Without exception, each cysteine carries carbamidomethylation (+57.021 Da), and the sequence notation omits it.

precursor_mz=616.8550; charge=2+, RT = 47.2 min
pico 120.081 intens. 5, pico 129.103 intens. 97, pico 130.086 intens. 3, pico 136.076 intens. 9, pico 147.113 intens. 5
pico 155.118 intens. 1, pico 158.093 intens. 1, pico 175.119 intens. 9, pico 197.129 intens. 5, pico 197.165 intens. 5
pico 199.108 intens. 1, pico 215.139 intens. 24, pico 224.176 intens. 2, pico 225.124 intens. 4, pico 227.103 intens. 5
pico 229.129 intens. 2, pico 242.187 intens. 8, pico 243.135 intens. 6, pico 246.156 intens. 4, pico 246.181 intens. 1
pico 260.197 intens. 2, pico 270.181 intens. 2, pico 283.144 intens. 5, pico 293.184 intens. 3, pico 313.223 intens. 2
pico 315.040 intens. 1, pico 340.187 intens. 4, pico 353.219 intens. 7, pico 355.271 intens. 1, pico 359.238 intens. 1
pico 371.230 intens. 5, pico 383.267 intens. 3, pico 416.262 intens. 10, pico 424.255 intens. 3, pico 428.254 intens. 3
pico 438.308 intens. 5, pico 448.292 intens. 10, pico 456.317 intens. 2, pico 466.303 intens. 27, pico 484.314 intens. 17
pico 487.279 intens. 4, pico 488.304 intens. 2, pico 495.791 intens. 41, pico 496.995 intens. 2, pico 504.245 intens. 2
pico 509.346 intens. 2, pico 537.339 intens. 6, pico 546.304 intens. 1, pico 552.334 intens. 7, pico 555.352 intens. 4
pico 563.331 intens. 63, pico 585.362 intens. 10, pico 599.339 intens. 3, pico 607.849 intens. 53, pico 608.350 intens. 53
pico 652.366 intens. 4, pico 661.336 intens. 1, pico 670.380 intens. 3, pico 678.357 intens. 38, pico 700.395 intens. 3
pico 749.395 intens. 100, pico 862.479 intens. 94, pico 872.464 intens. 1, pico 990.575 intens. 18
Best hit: Q(+0.98)IKLADFGLAR
Confidence: favoured
Close rivals: Q(+0.98)LKIADFGLAR (outside chance)
I/L variants: identical fragment masses.
Fragment annotation for the leading candidate:
immonium F 120.08
y1-NH3 158.09
y1 175.12
a2 215.14
b2-H2O 225.12
y2-NH3 229.13
int IK 242.19
b2 243.14
y2 246.16
int KLA 313.22
b3-H2O 353.22
int IKL 355.27
y3 359.24
b3 371.23
y4 416.26
int KLAD 428.25
a4 456.32
b4-H2O 466.30
b4 484.31
y9-NH3 2+ 487.28
y9 2+ 495.79
b5-H2O 537.34
y5-NH3 546.30
y10 2+ 552.33
b5 555.35
y5 563.33
parent-H2O 2+ 607.85
parent-H2O 2+ isotope 608.35
b6-H2O 652.37
y6-NH3 661.34
b6 670.38
y6 678.36
y7 749.40
y8 862.48
y9 990.58

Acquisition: Sample source (organism): Homo sapiens. Fragmentation: HCD.